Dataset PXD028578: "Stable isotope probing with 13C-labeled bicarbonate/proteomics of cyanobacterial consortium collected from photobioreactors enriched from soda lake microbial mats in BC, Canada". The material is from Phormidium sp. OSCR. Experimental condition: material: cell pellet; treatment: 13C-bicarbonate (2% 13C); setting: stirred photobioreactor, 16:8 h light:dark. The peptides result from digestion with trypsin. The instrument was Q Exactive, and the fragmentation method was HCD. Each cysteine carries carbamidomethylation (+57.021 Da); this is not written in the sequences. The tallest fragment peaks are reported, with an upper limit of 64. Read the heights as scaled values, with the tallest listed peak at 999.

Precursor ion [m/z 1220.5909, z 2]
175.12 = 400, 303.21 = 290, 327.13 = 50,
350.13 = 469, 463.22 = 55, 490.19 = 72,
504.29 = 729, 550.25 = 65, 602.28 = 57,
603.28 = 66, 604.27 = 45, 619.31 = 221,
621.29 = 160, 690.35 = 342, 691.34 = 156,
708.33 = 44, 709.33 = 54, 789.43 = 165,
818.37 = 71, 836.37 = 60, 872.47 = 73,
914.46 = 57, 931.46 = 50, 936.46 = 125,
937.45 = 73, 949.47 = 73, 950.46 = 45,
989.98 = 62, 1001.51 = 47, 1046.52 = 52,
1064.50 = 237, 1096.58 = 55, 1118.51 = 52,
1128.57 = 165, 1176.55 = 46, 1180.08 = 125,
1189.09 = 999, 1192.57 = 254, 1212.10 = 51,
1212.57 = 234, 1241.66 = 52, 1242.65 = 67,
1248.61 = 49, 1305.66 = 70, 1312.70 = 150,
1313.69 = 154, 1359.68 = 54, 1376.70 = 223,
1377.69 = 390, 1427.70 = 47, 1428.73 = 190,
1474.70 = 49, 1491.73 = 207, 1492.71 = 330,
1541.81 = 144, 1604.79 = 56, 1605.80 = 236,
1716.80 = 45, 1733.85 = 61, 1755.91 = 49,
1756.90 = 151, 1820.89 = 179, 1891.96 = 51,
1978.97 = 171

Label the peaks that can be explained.
175.12 (y1); 303.21 (y2); 350.13 (b3); 463.22 (b4); 504.29 (y4); 550.25 (b5); 603.28 (b6-H2O); 619.31 (y5); 621.29 (b6); 690.35 (y6); 708.33 (b7); 789.43 (y7); 818.37 (b8-H2O); 836.37 (b8); 931.46 (b9-H2O); 936.46 (y8); 937.45 (y17-NH3++); 949.47 (b9); 1046.52 (y9-H2O); 1064.50 (b10); 1118.51 (b11-NH3); 1128.57 (y10-CH4SO); 1192.57 (y10); 1212.10 (parent-NH3++); 1241.66 (y11-CH4SO); 1248.61 (b12); 1305.66 (y11); 1312.70 (y12-CH4SO); 1313.69 (y12-CH4SO isotope); 1359.68 (y12-NH3); 1376.70 (y12); 1474.70 (y13-NH3); 1491.73 (y13); 1604.79 (y14); 1755.91 (y16-CH4SO)

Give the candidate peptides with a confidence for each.
GEYLSASQLDALQQM[Oxidation]VADSNKR
Probability: 0.99

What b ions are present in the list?
b3, b4, b5, b6, b7, b8, b9, b10 and b12.

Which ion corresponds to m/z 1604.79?
That's y14 at m/z 1604.79, in other words the last 14 residues (LDALQQMVADSNKR), charge 1+.

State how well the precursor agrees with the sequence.
The deviation from the calculated m/z of 1220.5923 is -1.1 ppm.

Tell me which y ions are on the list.
y1, y2, y4, y5, y6, y7, y8, y10, y11, y12, y13 and y14.